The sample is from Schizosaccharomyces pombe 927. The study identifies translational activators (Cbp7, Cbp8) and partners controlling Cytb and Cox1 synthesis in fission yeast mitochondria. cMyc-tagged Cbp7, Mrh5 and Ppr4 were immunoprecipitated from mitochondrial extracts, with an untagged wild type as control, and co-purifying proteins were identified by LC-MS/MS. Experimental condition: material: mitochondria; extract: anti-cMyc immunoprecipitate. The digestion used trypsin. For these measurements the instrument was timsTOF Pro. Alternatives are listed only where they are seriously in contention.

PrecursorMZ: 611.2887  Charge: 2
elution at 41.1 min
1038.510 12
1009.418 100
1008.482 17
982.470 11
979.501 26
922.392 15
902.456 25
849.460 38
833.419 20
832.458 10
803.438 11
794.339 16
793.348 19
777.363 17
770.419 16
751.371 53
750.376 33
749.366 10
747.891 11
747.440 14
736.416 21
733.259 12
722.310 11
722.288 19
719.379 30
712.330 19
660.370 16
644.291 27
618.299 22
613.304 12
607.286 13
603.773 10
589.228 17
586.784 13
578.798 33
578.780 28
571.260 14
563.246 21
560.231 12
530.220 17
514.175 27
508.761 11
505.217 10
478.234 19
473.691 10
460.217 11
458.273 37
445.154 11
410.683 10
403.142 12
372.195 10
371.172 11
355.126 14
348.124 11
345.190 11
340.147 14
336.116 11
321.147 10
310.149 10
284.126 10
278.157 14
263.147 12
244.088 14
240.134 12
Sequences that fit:
#1 VISEADEEAMK - 99%
Formula: C50H84N12O21S
Mass error: +2.8 ppm
Explained intensity: 17%
Backbone bonds with an ion: 7 of 10
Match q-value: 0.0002
Residues whose order the peaks leave open: V1-I2, E8-A9, M10-K11
Marked peaks: 278.16: y2, 478.23: y4, 505.22: y9(2+), 607.29: y5, 722.31: y6, 793.35: y7, 922.39: y8, 1009.42: y9